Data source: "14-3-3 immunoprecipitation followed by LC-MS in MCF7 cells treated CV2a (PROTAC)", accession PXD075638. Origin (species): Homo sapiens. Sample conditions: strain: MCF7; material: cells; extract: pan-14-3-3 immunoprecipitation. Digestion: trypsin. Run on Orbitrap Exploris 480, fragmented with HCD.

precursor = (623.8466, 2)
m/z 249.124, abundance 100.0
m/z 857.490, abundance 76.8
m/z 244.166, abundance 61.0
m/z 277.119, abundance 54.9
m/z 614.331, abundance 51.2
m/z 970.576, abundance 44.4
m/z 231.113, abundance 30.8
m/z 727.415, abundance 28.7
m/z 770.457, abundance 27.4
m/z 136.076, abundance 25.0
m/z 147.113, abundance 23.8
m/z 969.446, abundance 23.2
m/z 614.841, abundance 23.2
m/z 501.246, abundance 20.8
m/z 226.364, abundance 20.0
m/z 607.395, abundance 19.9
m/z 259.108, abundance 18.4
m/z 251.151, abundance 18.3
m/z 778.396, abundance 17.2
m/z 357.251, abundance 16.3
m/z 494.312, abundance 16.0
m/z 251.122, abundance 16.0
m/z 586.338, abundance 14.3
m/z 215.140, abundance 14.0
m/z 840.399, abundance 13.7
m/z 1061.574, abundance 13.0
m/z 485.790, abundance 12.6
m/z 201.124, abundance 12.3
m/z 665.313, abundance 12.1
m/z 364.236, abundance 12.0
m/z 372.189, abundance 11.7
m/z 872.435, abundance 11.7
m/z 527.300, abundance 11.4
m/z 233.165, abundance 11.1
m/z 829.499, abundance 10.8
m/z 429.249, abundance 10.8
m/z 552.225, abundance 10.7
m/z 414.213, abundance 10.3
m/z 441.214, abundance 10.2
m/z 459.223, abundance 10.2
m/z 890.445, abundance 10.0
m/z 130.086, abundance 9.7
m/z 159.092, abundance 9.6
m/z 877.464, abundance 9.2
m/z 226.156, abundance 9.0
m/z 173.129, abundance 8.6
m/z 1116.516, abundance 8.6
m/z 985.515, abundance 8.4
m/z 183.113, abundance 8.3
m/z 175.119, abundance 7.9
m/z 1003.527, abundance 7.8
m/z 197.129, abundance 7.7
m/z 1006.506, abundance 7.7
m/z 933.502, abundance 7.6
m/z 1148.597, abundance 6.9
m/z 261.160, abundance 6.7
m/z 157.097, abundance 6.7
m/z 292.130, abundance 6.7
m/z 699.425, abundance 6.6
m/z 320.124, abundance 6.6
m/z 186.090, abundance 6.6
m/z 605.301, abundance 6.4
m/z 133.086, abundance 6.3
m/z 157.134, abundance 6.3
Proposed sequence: EFLSYLHLPK
Conf.: near certain, 99%
Competing matches: none
Elemental formula: C61H91N13O15 | Monoisotopic mass: 1245.6758 Da | Mass error: +2.3 ppm | Intensity explained: 64% | Bonds covered: 8 of 9 | Source protein: NEDD4-binding protein 3 (N4BP3, O15049) | Species: Homo sapiens | Neutral mass: 1245.679 Da | Order taken from the database: E1-F2
Interpreted peaks: 130.086 (y1-NH3) | 136.076 (immonium Y) | 147.113 (y1) | 173.129 (internal-LS-CO) | 183.113 (internal-LS-H2O) | 201.124 (internal-LS) | 226.156 (y2-H2O) | 233.165 (internal-FL-CO) | 244.166 (y2) | 249.124 (a2) | 251.151 (internal-LH) | 259.108 (b2-H2O) | 261.160 (internal-FL) | 277.119 (b2) | 357.251 (y3) | 364.236 (internal-LHL) | 372.189 (b3-H2O) | 414.213 (internal-YLH) | 429.249 (y7^2+) | 459.223 (b4-H2O) | 485.790 (y8^2+) | 494.312 (y4) | 501.246 (internal-SYLH) | 527.300 (internal-YLHL) | 607.395 (y5) | 614.841 (precursor-H2O^2+) | 770.457 (y6) | 857.490 (y7) | 872.435 (b7-H2O) | 890.445 (b7) | 970.576 (y8) | 985.515 (b8-H2O) | 1003.527 (b8)
Probably mixed in: ELEVLLMC(cam)NK/2 at m/z 624.82, with 552.225 (y4) | 665.313 (y5) | 778.396 (y6) | 877.464 (y7) | 1006.506 (y8)